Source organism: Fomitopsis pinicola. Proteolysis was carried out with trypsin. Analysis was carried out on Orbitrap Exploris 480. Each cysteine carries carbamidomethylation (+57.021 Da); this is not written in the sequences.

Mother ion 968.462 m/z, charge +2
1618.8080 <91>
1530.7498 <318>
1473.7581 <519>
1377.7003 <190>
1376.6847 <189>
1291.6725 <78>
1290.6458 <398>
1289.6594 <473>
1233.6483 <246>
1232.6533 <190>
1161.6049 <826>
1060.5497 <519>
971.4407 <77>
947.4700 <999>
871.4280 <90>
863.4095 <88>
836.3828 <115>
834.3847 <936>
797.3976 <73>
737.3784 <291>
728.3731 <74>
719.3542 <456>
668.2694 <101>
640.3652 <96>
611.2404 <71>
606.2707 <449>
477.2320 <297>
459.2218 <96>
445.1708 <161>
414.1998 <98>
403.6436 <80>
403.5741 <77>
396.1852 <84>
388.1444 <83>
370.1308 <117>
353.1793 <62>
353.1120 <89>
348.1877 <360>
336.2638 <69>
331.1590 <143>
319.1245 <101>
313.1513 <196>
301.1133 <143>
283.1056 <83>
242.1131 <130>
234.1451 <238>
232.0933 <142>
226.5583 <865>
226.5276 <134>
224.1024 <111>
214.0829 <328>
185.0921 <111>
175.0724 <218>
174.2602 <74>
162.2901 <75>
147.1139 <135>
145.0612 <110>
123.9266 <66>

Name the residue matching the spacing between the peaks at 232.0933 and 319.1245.
gap=87.0312; residue=serine (S); residue mass=87.0320

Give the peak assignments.
145.0612 [internal SG], 147.1139 [y1], 175.0724 [b2], 185.0921 [internal PS], 214.0829 [b3-H2O], 224.1024 [internal SGP-H2O], 232.0933 [b3], 234.1451 [y2], 242.1131 [internal SGP], 301.1133 [b4-H2O], 313.1513 [internal PSGA], 319.1245 [b4], 331.1590 [y3-NH3], 348.1877 [y3], 388.1444 [b5-H2O], 414.1998 [internal PSGAT], 445.1708 [b6-H2O], 459.2218 [y4-H2O], 477.2320 [y4], 606.2707 [y5], 719.3542 [y6], 728.3731 [y14-H2O++], 737.3784 [y14++], 834.3847 [y7], 947.4700 [y8], 971.4407 [b12-H2O], 1060.5497 [y9], 1161.6049 [y10], 1232.6533 [y11], 1233.6483 [y11 13C], 1289.6594 [y12], 1376.6847 [y13], 1473.7581 [y14], 1530.7498 [y15]

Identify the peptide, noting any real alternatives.
SSGSSGPSGATIIDIEQ[+0.9840]NSK, 95%

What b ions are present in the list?
b2, b3 and b4.

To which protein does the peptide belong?
Aspergillopepsin (FOMPIDRAFT_1022551, S8FPQ4, Fomitopsis schrenkii), residues 228 to 247.